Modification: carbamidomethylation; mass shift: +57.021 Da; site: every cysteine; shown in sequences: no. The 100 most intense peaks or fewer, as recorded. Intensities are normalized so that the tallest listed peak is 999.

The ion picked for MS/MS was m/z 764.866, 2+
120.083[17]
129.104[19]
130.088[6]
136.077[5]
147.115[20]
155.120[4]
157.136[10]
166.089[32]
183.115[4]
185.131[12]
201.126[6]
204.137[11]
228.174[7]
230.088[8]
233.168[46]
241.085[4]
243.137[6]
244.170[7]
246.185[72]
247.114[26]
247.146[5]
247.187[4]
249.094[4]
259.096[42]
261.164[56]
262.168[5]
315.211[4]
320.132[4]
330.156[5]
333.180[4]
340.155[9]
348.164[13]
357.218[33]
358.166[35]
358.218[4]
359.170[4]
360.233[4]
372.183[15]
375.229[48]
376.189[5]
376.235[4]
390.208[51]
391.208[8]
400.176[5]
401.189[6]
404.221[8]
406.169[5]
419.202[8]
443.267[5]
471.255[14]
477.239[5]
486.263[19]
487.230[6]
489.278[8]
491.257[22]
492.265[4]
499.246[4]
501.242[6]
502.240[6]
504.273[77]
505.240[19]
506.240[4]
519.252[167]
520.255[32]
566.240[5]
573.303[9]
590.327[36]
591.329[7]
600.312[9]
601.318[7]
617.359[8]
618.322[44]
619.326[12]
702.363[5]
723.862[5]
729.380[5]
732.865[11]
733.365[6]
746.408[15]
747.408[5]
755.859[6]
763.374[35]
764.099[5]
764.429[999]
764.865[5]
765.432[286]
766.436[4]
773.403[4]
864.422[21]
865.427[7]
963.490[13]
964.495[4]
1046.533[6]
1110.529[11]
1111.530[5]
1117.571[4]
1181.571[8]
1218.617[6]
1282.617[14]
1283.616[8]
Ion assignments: 519.25 (y5), 520.26 (y5 iso1), 247.11 (b2), 864.42 (y8), 147.12 (y1), 129.10 (y1-H2O), 120.08 (imm. F), 1282.62 (y12), 963.49 (y9), 348.16 (b3), 1110.53 (y10), 732.87 (precursor-CH4SO²⁺), 204.14 (y2), 404.22 (y4), 391.21 (a4), 1181.57 (y11), 1283.62 (y12 iso1), 419.20 (b4), 865.43 (y8 iso1), 401.19 (b4-H2O), 1046.53 (y10-CH4SO), 733.37 (precursor-CH4SO²⁺ iso1), 1218.62 (y12-CH4SO), 130.09 (y1-NH3), 502.24 (b5-CH4SO), 501.24 (y5-H2O), 755.86 (precursor-H2O²⁺), 764.87 (precursor²⁺), 566.24 (b5), 1111.53 (y10 iso1), 330.16 (b3-H2O), 702.36 (b7-CH4SO), 183.12 (b2-CH4SO), 333.18 (y3), 964.50 (y9 iso1), 1117.57 (y11-CH4SO)
Hits: {"VM(+15.99)TAM(+15.99)VTPFDAEGK": "99%"}
Elemental formula: C65H105N15O23S2
Matched intensity: 18%
Bond coverage: 10 of 13
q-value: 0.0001
Protein match: 4-hydroxy-tetrahydrodipicolinate synthase (dapA, A0A2X0RXX7)
Location: 6-19
Order taken from the database: V1-M2, T7-F9

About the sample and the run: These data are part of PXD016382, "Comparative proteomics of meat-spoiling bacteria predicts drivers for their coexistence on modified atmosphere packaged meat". Sample details: material: bacterial cells; medium: meat simulation medium; time: exponential growth phase. Digestion was done with trypsin. Tandem mass spectra were obtained on Q Exactive HF-X by means of HCD fragmentation.